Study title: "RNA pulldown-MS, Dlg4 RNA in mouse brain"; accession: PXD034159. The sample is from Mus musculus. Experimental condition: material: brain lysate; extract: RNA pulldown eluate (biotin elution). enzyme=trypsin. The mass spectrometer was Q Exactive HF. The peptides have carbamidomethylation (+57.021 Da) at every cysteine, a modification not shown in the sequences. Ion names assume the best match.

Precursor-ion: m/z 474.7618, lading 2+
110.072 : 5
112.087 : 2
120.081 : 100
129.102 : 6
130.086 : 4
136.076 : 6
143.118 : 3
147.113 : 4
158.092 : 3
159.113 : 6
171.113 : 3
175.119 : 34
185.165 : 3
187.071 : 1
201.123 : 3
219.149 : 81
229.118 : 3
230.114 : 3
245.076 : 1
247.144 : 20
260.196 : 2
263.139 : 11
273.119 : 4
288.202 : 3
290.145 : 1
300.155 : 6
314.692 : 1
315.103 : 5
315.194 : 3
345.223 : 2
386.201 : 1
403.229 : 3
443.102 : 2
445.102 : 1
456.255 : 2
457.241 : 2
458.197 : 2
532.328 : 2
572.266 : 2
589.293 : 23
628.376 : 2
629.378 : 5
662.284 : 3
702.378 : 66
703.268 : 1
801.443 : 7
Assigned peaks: 175.119: y1, 290.145: y2, 403.229: y3, 589.293: y5, 702.378: y6, 801.443: y7, 247.144: b2, 158.092: y1-NH3, 273.119: y2-NH3, 386.201: y3-NH3, 456.255: y4-H2O, 572.266: y5-NH3, 457.241: b4-H2O, 219.149: a2, 187.071: DA internal, 201.123: LD-CO internal, 229.118: LD internal, 300.155: LDA internal, 112.087: imm(R-NH3), 120.081: imm(F)
Proposed peptides:
#1 FVLDALDR | 0.99
Theoretical neutral mass: 947.5076 Da
Matched intensity: 80%
Bond coverage: 6 of 7
Order taken from the database: D4-A5